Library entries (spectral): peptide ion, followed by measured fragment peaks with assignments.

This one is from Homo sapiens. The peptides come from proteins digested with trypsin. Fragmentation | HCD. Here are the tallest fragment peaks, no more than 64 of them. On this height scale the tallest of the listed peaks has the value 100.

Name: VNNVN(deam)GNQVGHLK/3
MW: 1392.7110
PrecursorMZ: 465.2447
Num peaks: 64
110.071 11 Imm-H
127.087 5
129.066 5
129.102 18 y1-H2O+
130.086 15 y1-NH3+
136.076 31
147.113 25 y1+
169.098 37
172.072 5 internal GN
186.124 76 a2+
187.108 6 internal VN(deam)-CO
195.088 12 internal GH
197.092 32 b2-NH3+
214.119 89 b2+
215.103 6 internal VN(deam)
229.092 28 internal NN
230.077 6
251.151 7 internal HL
253.093 12
260.197 23 y2+
279.097 5
308.173 14 internal GHL
311.135 15 b3-NH3+
328.162 40 b3+
329.145 7 internal NVN(deam)
343.015 7
348.167 6
361.026 19
365.183 19
382.210 5
397.255 12 y3+
399.237 5 a4+
407.239 6 internal VGHL
416.158 13
419.239 5
423.192 6
427.232 12 b4+
431.089 23
432.089 28
454.278 100 y4+
478.205 5
481.203 11
484.254 6 y9++
534.226 6
552.235 15
553.347 58 y5+
563.303 7
590.811 5 y11++
626.258 12
627.252 6
644.265 24
653.284 11
660.352 36
664.383 13 y6-NH3+
681.406 7 y6+
686.335 6
732.323 5
750.336 6
795.455 5 y7+
796.433 5
841.377 5 b8+
852.476 26 y8+
950.481 18 y9-NH3+
967.495 68 y9+
Match confidence: 95%

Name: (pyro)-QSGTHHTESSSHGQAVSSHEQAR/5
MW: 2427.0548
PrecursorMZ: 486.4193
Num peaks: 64
102.055 4 Imm-E
110.072 100 Imm-H
126.055 8
131.082 5
143.118 5
171.077 8 a2+
175.119 11 y1+
186.088 7 internal GQ
199.072 7 b2+
203.103 5
210.662 5
246.157 6 y2+
257.125 8 internal GQA
302.136 8
320.662 18 y5++
364.179 6 y6++
366.658 6 b7++
374.215 27 y3+
405.172 6
407.694 13 y7++
411.175 15
429.251 5
431.178 7 b8++
436.215 5 y12+++
445.189 6
457.230 8 y8++
466.204 5 a5+
468.281 9
473.203 6
476.196 6
479.414 6
479.614 6
482.200 13 b14+++
482.817 13 precursor-H2O^5
483.017 22 precursor-NH3^5
483.217 13 precursor-NH3^5 13C
484.474 6
492.747 14 y9++
494.201 8 b5+
500.201 5
503.258 49 y4+
505.878 9 b15+++
514.235 5
518.740 7
518.988 7
523.246 15 y15+++
543.714 6
548.265 8 y10-NH3++
552.722 6 b11-H2O++
558.505 5
560.256 5
566.263 5 y16+++
585.288 15 y11++
599.943 5 y17+++
603.266 7 a6+
631.258 11 b6+
640.319 13 y5+
722.796 9 b14++
727.349 12 y6+
758.314 13 b15++
814.381 30 y7+
842.360 9 b17-H2O++
913.450 7 y8+
984.489 5 y9+
Match confidence: 99%